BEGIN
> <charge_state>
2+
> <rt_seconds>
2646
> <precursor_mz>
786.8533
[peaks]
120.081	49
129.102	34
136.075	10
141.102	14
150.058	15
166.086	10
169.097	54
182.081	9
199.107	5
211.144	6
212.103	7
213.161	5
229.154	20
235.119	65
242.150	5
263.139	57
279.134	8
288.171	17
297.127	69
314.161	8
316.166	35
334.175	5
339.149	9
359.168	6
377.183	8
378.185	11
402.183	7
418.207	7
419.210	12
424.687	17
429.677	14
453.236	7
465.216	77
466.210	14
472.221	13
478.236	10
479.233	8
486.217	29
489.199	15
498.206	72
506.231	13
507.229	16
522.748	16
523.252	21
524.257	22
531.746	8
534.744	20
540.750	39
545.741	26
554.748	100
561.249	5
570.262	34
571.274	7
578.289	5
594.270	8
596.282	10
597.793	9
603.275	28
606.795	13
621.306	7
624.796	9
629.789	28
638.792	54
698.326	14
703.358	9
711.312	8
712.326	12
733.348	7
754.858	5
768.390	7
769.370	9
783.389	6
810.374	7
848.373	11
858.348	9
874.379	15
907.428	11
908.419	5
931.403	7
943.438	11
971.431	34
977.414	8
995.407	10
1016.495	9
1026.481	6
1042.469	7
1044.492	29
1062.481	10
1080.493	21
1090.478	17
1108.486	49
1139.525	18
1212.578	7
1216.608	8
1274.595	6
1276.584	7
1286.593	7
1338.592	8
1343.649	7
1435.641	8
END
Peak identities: 150.058 y1, 297.127 y2, 465.216 y4, 977.414 y8, 1338.592 y11, 1435.641 y12, 235.119 b2, 596.282 b5, 733.348 b6, 848.373 b7, 424.687 b7 2+, 995.407 b8, 498.206 b8 2+, 1108.486 b9, 554.748 b9 2+, 603.275 b10 2+, 1276.584 b11, 638.792 b11 2+, 712.326 b12 2+, 1274.595 y11-CH4SO, 314.161 b3-H2O, 931.403 b8-CH4SO, 489.199 b8-H2O 2+, 1044.492 b9-CH4SO, 1090.478 b9-H2O, 545.741 b9-H2O 2+, 594.270 b10-H2O 2+, 1212.578 b11-CH4SO, 629.789 b11-H2O 2+, 1080.493 a9, 754.858 p-CH4SO 2+, 141.102 internal PA-CO, 169.097 internal PA, 199.107 internal PT, 211.144 internal LP, 316.166 internal PAF, 711.312 internal PPTYHD, 120.081 imm F, 136.075 imm Y
Best hit: HPPTYHDM(ox)LPAFM, very strong
Modifications: oxidation on M8
Monoisotopic mass: 1571.6901 Da
Share of listed intensity explained: 56%
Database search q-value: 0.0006
Taxon: Homo sapiens
Peptide ends: one end was not made by the enzyme
Stretches of unproven order: P3-Y5

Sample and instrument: Biological source: Homo sapiens. The study asks whether arginines in the RG-rich regions of the human RNA-binding protein PRRC2B are methylated. HA-tagged PRRC2B was immunoprecipitated from transfected HEK 293T cells, digested with chymotrypsin and analysed by LC-MS/MS to map methylated arginines. Sample conditions: strain: HEK 293T; extract: chymotrypsin digest. Protein cleavage by chymotrypsin. Precursors were fragmented using HCD; instrument: Q Exactive.